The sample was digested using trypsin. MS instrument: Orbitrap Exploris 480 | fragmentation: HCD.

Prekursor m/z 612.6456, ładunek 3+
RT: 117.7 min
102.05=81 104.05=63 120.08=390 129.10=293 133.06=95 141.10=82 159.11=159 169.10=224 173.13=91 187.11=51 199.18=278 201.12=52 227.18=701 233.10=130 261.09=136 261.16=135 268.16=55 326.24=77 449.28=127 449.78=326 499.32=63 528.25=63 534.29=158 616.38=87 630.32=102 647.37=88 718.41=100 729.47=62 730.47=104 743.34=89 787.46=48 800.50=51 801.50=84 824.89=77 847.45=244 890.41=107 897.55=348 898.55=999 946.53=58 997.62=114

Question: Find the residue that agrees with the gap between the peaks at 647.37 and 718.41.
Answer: A residue mass of 71.04, that of alanine (A), matches the observed gap of 71.04.

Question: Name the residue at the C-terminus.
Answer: N (asparagine).

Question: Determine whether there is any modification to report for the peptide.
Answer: None to report.

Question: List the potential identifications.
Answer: MEPAVTNFVEAISSVKN
Estimated probability: 0.99

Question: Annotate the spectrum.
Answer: 102.05 -> imm E, 104.05 -> imm M, 120.08 -> imm F, 133.06 -> y1, 233.10 -> a2, 261.09 -> b2, 261.16 -> y2, 268.16 -> internal PAV, 528.25 -> b5, 534.29 -> y5, 630.32 -> internal PAVTNF, 647.37 -> y6, 718.41 -> y7, 743.34 -> b7, 847.45 -> y8, 890.41 -> b8, 946.53 -> y9
Probably mixed in: LLVPAIINLTR, 2+, precursor 611.90. Ions: 227.18 -> b2, 326.24 -> b3, 616.38 -> y5, 800.50 -> y7, 897.55 -> y8